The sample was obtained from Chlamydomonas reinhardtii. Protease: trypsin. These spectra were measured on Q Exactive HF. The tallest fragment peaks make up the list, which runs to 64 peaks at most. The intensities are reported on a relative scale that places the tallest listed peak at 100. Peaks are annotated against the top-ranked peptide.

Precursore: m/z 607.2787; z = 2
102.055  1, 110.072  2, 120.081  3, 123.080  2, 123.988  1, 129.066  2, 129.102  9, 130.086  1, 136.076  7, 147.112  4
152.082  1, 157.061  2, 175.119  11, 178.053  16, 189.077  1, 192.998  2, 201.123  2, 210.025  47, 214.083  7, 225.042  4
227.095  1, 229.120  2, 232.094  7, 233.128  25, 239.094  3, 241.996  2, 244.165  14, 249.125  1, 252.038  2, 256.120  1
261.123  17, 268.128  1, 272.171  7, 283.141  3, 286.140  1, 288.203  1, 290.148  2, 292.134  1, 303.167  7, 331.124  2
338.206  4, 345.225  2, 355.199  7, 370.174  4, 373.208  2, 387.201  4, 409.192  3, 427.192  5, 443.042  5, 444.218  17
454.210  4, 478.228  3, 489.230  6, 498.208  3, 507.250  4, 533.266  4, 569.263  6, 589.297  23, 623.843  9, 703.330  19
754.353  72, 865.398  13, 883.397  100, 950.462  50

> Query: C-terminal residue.
Arginine (R)

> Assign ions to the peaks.
175.12 -> y1+ +R; 290.15 -> y2+ +N[Deamidated]; 387.20 -> y3+ +P; 444.22 -> y4+ +G; 754.35 -> y6+ +FY; 883.40 -> y7+ +E; 232.09 -> b3+ +SSG; 370.17 -> y3-NH3+; 427.19 -> y4-NH3+; 865.40 -> y7-H2O+; 157.06 -> b2-H2O+; 214.08 -> b3-H2O+; 201.12 -> internal VE-CO; 229.12 -> internal VE; 268.13 -> internal GVE-H2O; 286.14 -> internal GVE; 102.06 -> imm. E; 120.08 -> imm. F; 136.08 -> imm. Y

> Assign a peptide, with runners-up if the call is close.
  SSGVEFYGPN[Deamidated]R (98%)

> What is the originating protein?
Chlorophyll a-b binding protein of LHCII type I, chloroplastic (cabII-1, P14273), residues 31 to 41; the same sequence is also encoded elsewhere (other genes: 4).

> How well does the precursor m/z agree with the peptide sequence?
Calculation gives m/z 607.2778, hence an error of +1.4 ppm.

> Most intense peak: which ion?
The peak at m/z 883.397 comes from y7+, that is, the last 7 residues (EFYGPNR), charge 1+.